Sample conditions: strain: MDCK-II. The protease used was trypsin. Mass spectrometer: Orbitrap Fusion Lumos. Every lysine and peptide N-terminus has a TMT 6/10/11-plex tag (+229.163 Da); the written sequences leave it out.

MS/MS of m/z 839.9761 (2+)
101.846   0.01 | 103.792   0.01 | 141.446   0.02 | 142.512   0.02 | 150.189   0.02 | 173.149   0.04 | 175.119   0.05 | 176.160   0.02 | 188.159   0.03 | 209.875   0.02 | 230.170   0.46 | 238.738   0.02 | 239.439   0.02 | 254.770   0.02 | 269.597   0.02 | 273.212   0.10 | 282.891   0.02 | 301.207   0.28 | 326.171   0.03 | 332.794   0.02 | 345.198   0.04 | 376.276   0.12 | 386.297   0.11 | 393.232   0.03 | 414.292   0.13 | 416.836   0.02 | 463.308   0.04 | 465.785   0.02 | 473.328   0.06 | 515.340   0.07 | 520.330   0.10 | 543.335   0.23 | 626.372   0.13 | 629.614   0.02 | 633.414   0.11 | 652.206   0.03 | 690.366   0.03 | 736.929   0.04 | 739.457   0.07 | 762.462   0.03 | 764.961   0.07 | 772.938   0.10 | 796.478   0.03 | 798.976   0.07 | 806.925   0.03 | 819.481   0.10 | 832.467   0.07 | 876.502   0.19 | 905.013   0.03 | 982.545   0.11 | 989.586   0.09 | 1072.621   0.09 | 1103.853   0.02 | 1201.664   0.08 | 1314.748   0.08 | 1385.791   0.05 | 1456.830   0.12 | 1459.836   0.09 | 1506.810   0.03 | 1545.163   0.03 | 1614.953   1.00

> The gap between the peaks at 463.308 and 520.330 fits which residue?
The residue matching the gap of 57.022 is glycine (G), residue mass 57.021.

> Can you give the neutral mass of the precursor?
Take the m/z, subtract 1.00728, multiply what remains by 2, and you get 1677.938 Da.

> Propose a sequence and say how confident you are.
AIEM(ox)LGGELGSK 99%

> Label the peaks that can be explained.
| m/z | ion |
|---|---|
| 230.170 | intact tag |
| 273.212 | a1 |
| 301.207 | b1 |
| 376.276 | y1 |
| 386.297 | a2 |
| 414.292 | b2 |
| 463.308 | y2 |
| 515.340 | a3 |
| 520.330 | y3 |
| 543.335 | b3 |
| 626.372 | b4-CH4SO |
| 633.414 | y4 |
| 690.366 | b4 |
| 739.457 | b5-CH4SO |
| 762.462 | y5 |
| 796.478 | b6-CH4SO |
| 819.481 | y6 |
| 876.502 | y7 |
| 982.545 | b8-CH4SO |
| 989.586 | y8 |
| 1072.621 | y9-CH4SO |
| 1201.664 | y10-CH4SO |
| 1314.748 | y11-CH4SO |